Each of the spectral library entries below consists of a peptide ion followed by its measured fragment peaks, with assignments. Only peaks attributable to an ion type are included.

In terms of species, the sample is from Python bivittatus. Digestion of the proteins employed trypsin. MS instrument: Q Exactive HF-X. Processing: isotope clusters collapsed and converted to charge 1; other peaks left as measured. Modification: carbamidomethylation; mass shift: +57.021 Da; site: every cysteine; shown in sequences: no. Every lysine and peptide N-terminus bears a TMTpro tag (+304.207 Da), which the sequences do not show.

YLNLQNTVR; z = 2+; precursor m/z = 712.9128
	112.087 [37] imm. R-NH3
	136.076 [80] imm. Y
	157.108 [22] y1-H2O
	158.092 [83] y1-NH3
	175.119 [441] y1
	257.160 [51] y2-NH3
	274.187 [74] y2
	305.215 [262] intact tag
	357.224 [22] y3-H2O
	358.209 [22] y3-NH3
	375.236 [46] y3
	440.283 [94] a1
	468.278 [211] b1
	472.252 [74] y4-NH3
	489.278 [51] y4
	581.362 [103] b2
	617.336 [55] y5
	695.405 [260] b3
	730.421 [56] y6
	780.492 [20] a4
	808.490 [175] b4
	827.438 [48] y7-NH3
	844.464 [88] y7
	936.548 [76] b5
	957.549 [128] y8
	1133.623 [31] b7-H2O
	1424.821 [1000] p
Assignment confidence: near certain

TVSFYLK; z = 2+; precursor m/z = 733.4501
	120.081 [14] imm. F
	136.076 [22] imm. Y
	305.214 [117] intact tag
	378.267 [32] a1
	398.172 [17] internal SFY
	406.262 [238] b1
	451.320 [343] y1
	477.336 [31] a2
	487.320 [32] b2-H2O
	505.331 [166] b2
	564.369 [19] a3
	564.404 [192] y2
	574.352 [32] b3-H2O
	592.363 [171] b3
	711.436 [81] a4
	721.421 [72] b4-H2O
	727.467 [191] y3
	739.431 [191] b4
	874.493 [37] a5
	874.538 [76] y4
	902.495 [322] b5
	961.568 [172] y5
	987.583 [31] a6
	1015.579 [195] b6
	1060.637 [104] y6
	1465.892 [1000] p
Assignment confidence: near certain